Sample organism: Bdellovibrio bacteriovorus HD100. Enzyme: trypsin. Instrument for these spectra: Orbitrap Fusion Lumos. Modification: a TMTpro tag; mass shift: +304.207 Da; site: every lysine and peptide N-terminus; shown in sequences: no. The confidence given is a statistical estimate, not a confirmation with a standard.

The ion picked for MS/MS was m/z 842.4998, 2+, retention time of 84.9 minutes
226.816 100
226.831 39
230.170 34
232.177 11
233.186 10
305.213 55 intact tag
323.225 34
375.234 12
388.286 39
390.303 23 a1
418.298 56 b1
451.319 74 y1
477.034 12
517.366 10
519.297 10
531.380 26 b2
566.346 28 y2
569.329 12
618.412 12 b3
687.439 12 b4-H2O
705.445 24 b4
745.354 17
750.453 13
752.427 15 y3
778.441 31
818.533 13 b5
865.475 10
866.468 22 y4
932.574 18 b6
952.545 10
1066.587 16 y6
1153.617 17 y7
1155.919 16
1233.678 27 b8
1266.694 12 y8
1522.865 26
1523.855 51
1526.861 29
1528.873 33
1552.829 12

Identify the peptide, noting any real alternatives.
LLSSLNWDK (secure)

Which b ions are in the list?
b1, b2, b3, b4, b5, b6 and b8.

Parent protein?
Aminotransferase class V domain-containing protein (Bd3055, Q6MIU3), residues 90 to 98.

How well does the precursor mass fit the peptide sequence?
Error -0.1 ppm vs. calculated m/z 842.4999.

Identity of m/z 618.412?
m/z: 618.412 | Ion: b3 | Description: the first 3 residues (LLS), charge 1+